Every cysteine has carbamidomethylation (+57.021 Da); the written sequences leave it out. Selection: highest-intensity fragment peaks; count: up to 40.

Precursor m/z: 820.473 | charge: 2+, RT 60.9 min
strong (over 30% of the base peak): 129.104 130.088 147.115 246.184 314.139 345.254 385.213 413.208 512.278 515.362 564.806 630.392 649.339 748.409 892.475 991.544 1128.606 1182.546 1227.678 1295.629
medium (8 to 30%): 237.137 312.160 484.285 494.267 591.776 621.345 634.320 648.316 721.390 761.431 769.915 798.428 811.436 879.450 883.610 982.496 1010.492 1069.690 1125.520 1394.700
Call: VDNNQWLVQIGILK (prob. 60%) or none of these (prob. 40%)
Observed mass: 1638.931 Da
Identified fragments: {"130.088": "y1-NH3+", "147.115": "y1+", "883.610": "y8+", "1069.690": "y9+"}

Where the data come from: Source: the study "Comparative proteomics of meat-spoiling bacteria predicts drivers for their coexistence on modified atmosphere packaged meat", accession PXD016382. Conditions of this sample: material: bacterial cells; medium: meat simulation medium; time: exponential growth phase. The digesting enzyme was trypsin. Acquired on Q Exactive HF-X with HCD.